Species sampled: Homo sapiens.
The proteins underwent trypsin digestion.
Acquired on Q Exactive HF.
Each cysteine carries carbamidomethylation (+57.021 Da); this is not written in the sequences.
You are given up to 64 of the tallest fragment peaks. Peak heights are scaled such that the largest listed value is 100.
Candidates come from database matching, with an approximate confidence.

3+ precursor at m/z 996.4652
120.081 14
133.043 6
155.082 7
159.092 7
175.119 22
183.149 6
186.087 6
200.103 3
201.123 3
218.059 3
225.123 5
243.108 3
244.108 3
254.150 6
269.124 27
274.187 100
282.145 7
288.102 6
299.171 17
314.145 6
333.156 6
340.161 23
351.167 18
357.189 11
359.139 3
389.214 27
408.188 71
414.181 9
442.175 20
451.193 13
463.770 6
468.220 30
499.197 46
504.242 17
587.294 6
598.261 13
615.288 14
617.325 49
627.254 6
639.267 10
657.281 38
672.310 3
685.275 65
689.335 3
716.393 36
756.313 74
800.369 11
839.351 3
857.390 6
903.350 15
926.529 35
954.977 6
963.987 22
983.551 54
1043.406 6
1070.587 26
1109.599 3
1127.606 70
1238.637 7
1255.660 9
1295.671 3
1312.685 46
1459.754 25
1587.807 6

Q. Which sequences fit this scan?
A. [-17.0265]-QLGCGWAM[+15.9949]SAPGNAQFGQGSGPIVLDDVR 99%

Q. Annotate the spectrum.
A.
274.187,y2
756.313,b7
1127.606,y11
685.275,b6
983.551,y9
617.325,y5
1312.685,y13
499.197,b5
657.281,a6
716.393,y6
926.529,y8
468.220,int(PGNAQ)
389.214,y3
269.124,int(PGN)
1070.587,y10
1459.754,y14
340.161,int(APGN)
963.987,y19++
175.119,y1
442.175,b4
504.242,y4
903.350,b8
615.288,int(PGNAQF)
120.081,Imm-F
414.181,a4
1255.660,y12
1238.637,y12-NH3
155.082,int(PG)
159.092,Imm-W
282.145,b3
954.977,y19-H2O++
1587.807,y15
186.087,int(NA)
463.770,y8++
133.043,Imm-C(cam)
333.156,int(QFG)
1043.406,b10-H2O
314.145,int(NAQ)
254.150,a3
225.123,b2
200.103,int(AQ)
839.351,b8-CH4SO
244.108,y4-NH3++
218.059,int(GC)
243.108,int(GNA)
1109.599,y11-H2O

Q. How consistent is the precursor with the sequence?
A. With a calculated m/z of 996.4640, the error comes to +1.2 ppm.

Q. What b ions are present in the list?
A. b2, b3, b4, b5, b6, b7 and b8.